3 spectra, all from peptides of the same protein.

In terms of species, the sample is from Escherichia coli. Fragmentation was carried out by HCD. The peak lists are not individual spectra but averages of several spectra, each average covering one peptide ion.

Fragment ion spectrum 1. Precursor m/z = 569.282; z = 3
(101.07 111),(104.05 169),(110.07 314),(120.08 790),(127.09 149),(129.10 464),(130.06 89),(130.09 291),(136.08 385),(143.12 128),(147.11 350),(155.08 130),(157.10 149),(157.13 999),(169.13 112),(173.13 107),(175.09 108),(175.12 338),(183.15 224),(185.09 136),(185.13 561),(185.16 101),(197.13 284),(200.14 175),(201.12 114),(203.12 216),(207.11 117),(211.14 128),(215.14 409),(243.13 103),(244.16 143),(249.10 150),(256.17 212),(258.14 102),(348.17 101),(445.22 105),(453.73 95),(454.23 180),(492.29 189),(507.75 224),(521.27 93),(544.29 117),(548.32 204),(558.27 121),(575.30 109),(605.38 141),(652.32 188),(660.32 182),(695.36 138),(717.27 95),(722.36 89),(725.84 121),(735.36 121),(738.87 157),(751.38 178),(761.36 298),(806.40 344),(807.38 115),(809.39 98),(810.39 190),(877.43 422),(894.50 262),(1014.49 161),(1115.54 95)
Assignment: ALAMGFTHAAC[Carbamidomethyl]GPFVR
Est. probability: 99%
Annotation:
(101.07 111) n/a,(104.05 169) immonium M,(110.07 314) immonium H,(120.08 790) immonium F,(127.09 149) internal GP-CO,(129.10 464) n/a,(130.06 89) n/a,(130.09 291) n/a,(136.08 385) n/a,(143.12 128) n/a,(147.11 350) n/a,(155.08 130) internal GP,(157.10 149) n/a,(157.13 999) a2,(169.13 112) n/a,(173.13 107) n/a,(175.09 108) n/a,(175.12 338) y1,(183.15 224) n/a,(185.09 136) n/a,(185.13 561) b2,(185.16 101) n/a,(197.13 284) n/a,(200.14 175) n/a,(201.12 114) n/a,(203.12 216) n/a,(207.11 117) n/a,(211.14 128) n/a,(215.14 409) n/a,(243.13 103) n/a,(244.16 143) n/a,(249.10 150) n/a,(256.17 212) b3,(258.14 102) n/a,(348.17 101) n/a,(445.22 105) n/a,(453.73 95) n/a,(454.23 180) n/a,(492.29 189) n/a,(507.75 224) y9++,(521.27 93) n/a,(544.29 117) n/a,(548.32 204) n/a,(558.27 121) y10++,(575.30 109) n/a,(605.38 141) n/a,(652.32 188) n/a,(660.32 182) y12++,(695.36 138) n/a,(717.27 95) n/a,(722.36 89) n/a,(725.84 121) y13++,(735.36 121) y6,(738.87 157) n/a,(751.38 178) n/a,(761.36 298) y14++,(806.40 344) y7,(807.38 115) n/a,(809.39 98) y15-NH3++,(810.39 190) n/a,(877.43 422) y8,(894.50 262) n/a,(1014.49 161) y9,(1115.54 95) y10

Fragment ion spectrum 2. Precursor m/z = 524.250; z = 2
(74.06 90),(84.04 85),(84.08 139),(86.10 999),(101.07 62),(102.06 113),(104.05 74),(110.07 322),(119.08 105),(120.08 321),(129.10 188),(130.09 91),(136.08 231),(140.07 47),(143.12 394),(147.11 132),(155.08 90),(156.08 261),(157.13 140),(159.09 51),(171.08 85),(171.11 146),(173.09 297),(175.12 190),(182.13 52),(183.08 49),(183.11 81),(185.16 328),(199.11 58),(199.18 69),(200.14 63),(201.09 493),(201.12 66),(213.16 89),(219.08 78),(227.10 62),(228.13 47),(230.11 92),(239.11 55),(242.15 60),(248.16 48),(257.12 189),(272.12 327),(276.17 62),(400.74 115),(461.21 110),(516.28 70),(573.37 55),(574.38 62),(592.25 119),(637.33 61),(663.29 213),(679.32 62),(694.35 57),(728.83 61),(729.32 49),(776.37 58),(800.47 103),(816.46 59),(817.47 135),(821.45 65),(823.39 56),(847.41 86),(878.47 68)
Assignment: AEALAMGFTH
Est. probability: 99%
Annotation:
(74.06 90) immonium T,(84.04 85) immonium E-H2O,(84.08 139) n/a,(86.10 999) immonium L/I,(101.07 62) n/a,(102.06 113) immonium E,(104.05 74) immonium M,(110.07 322) immonium H,(119.08 105) n/a,(120.08 321) immonium F,(129.10 188) n/a,(130.09 91) n/a,(136.08 231) n/a,(140.07 47) n/a,(143.12 394) n/a,(147.11 132) n/a,(155.08 90) n/a,(156.08 261) y1,(157.13 140) n/a,(159.09 51) n/a,(171.08 85) n/a,(171.11 146) n/a,(173.09 297) a2,(175.12 190) n/a,(182.13 52) n/a,(183.08 49) b2-H2O,(183.11 81) n/a,(185.16 328) n/a,(199.11 58) n/a,(199.18 69) n/a,(200.14 63) n/a,(201.09 493) b2,(201.12 66) n/a,(213.16 89) n/a,(219.08 78) n/a,(227.10 62) n/a,(228.13 47) n/a,(230.11 92) n/a,(239.11 55) y2-H2O,(242.15 60) n/a,(248.16 48) n/a,(257.12 189) y2,(272.12 327) b3,(276.17 62) n/a,(400.74 115) n/a,(461.21 110) y4,(516.28 70) n/a,(573.37 55) n/a,(574.38 62) n/a,(592.25 119) y5,(637.33 61) n/a,(663.29 213) y6,(679.32 62) n/a,(694.35 57) n/a,(728.83 61) n/a,(729.32 49) n/a,(776.37 58) y7,(800.47 103) n/a,(816.46 59) n/a,(817.47 135) n/a,(821.45 65) n/a,(823.39 56) n/a,(847.41 86) y8,(878.47 68) n/a

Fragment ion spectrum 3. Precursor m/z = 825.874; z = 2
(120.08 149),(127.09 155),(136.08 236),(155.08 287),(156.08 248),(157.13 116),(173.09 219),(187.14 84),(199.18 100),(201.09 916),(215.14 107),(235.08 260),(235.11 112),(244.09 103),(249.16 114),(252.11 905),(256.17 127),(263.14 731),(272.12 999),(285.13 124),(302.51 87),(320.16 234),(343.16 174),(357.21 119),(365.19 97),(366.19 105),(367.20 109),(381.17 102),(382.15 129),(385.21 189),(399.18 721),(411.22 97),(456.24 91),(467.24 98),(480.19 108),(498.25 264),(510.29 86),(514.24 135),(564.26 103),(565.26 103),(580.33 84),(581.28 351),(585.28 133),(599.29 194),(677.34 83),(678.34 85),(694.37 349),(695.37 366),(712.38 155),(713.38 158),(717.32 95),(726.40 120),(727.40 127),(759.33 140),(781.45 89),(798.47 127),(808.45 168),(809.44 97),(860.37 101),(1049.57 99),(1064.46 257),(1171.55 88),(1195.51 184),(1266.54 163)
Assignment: AEALAMGFTHAAC[Carbamidomethyl]GPF
Est. probability: 99%
Annotation:
(120.08 149) immonium F,(127.09 155) n/a,(136.08 236) n/a,(155.08 287) n/a,(156.08 248) n/a,(157.13 116) n/a,(173.09 219) a2,(187.14 84) n/a,(199.18 100) n/a,(201.09 916) b2,(215.14 107) n/a,(235.08 260) n/a,(235.11 112) n/a,(244.09 103) n/a,(249.16 114) n/a,(252.11 905) n/a,(256.17 127) internal ALA,(263.14 731) y2,(272.12 999) b3,(285.13 124) n/a,(302.51 87) n/a,(320.16 234) y3,(343.16 174) n/a,(357.21 119) a4,(365.19 97) n/a,(366.19 105) n/a,(367.20 109) b4-H2O,(381.17 102) n/a,(382.15 129) n/a,(385.21 189) b4,(399.18 721) n/a,(411.22 97) n/a,(456.24 91) b5,(467.24 98) n/a,(480.19 108) y4,(498.25 264) n/a,(510.29 86) n/a,(514.24 135) n/a,(564.26 103) n/a,(565.26 103) n/a,(580.33 84) n/a,(581.28 351) n/a,(585.28 133) n/a,(599.29 194) n/a,(677.34 83) n/a,(678.34 85) n/a,(694.37 349) n/a,(695.37 366) n/a,(712.38 155) n/a,(713.38 158) n/a,(717.32 95) n/a,(726.40 120) n/a,(727.40 127) n/a,(759.33 140) y7,(781.45 89) n/a,(798.47 127) n/a,(808.45 168) n/a,(809.44 97) n/a,(860.37 101) y8,(1049.57 99) n/a,(1064.46 257) y10,(1171.55 88) b12,(1195.51 184) y11,(1266.54 163) y12

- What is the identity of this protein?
  Lipoyl synthase (lipA, P60716).

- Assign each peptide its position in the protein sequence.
  AEALAMGFTH (289-298), AEALAMGFTHAACGPF (289-304), ALAMGFTHAACGPFVR (291-306).

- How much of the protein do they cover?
  covered=18; length=321 residues; coverage=6%